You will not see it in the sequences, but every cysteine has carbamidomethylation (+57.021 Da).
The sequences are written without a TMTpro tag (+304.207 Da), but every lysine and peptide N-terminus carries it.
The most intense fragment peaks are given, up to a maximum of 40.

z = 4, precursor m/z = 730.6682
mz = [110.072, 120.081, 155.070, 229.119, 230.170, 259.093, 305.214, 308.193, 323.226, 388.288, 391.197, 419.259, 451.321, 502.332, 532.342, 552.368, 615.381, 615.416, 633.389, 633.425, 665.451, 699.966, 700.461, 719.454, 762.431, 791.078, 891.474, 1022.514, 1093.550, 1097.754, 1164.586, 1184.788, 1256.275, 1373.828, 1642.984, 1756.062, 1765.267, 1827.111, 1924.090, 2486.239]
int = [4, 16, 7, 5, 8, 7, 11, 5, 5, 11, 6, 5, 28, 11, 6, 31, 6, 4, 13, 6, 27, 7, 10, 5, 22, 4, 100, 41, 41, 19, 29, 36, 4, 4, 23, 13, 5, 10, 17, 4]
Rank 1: NLTEEMAALDETISKLTK (confident, 99%)
Calculated mass: 2918.6456 Da | Precursor mass error: -0.7 ppm | From protein: Myosin heavy chain, cardiac muscle isoform isoform X3 (LOC103050634, A0A9F2QWV4) | Protein positions: 1067-1084 | Observed mass: 2918.644 Da
Ions assigned:
229.119: int LD
259.093: int EE
305.214: whole tag
419.259: b1
451.321: y1
532.342: b2
552.368: y2
615.381: b3-18
615.416: int ISK-18
633.389: b3
633.425: int ISK
665.451: y3
699.966: y7(2+)
700.461: y7(2+) isotope
762.431: b4
891.474: b5
1022.514: b6
1093.550: b7
1097.754: y4
1164.586: b8
1184.788: y5
1642.984: y9
1756.062: y10
1827.111: y11

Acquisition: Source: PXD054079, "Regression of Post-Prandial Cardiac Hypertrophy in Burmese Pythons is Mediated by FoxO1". This sample is of Python bivittatus origin. The study asks how post-prandial cardiac hypertrophy in Burmese pythons regresses during fasting after a meal. Python ventricular tissue from several feeding timepoints (2 pythons per timepoint, 2 preparations per ventricle) was profiled by TMT-based proteomics alongside transcriptomics, and FoxO1 function was tested in cultured cardiomyocytes treated with post-fed python plasma. Sample details: material: heart ventricle tissue; mixed: pooled feeding timepoints (TMT multiplex). Digestion of the proteins employed trypsin. The measurements were made on Q Exactive HF-X. Note that fragments of known charge are reported as if singly charged.